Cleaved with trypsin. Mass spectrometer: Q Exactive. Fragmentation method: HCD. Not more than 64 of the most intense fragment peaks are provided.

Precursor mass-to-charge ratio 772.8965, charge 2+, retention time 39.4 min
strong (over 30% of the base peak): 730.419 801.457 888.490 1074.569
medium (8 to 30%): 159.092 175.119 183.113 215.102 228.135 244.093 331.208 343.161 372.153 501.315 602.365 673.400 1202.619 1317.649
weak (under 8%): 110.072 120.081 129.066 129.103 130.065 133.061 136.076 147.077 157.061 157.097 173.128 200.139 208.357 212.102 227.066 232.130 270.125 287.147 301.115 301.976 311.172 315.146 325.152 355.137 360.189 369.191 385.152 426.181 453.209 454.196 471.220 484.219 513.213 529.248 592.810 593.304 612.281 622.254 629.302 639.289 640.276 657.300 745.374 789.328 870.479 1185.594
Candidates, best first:
1) GAVDQWSAGATGLGVR (prob. 99%)
Formula: C66H105N21O22; Theoretical neutral mass: 1543.7743 Da; Error: +2.7 ppm; Intensity explained: 79%; Cleavages seen: 12 of 15; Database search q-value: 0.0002; Order not shown by the fragments: G1-A2, G12-L13, G14-V15
Assignments: 175.119 (y1 +R); 331.208 (y3 +GV); 501.315 (y5 +GL); 602.365 (y6 +T); 673.400 (y7 +A); 730.419 (y8 +G); 801.457 (y9 +A); 888.490 (y10 +S); 1074.569 (y11 +W); 1202.619 (y12 +Q); 1317.649 (y13 +D); 129.066 (b2 +GA); 228.135 (b3 +V); 343.161 (b4 +D); 471.220 (b5 +Q); 657.300 (b6 +W); 870.479 (y10-H2O); 1185.594 (y12-NH3); 592.810 (y12-H2O²⁺); 593.304 (y12-NH3²⁺); 325.152 (b4-H2O); 453.209 (b5-H2O); 454.196 (b5-NH3); 639.289 (b6-H2O); 640.276 (b6-NH3); 200.139 (a3); 629.302 (a6); 129.103 (int(GV-CO)); 157.097 (int(GV)); 215.102 (int(VD)); 244.093 (int(DQ)); 315.146 (int(QW)); 159.092 (imm(W))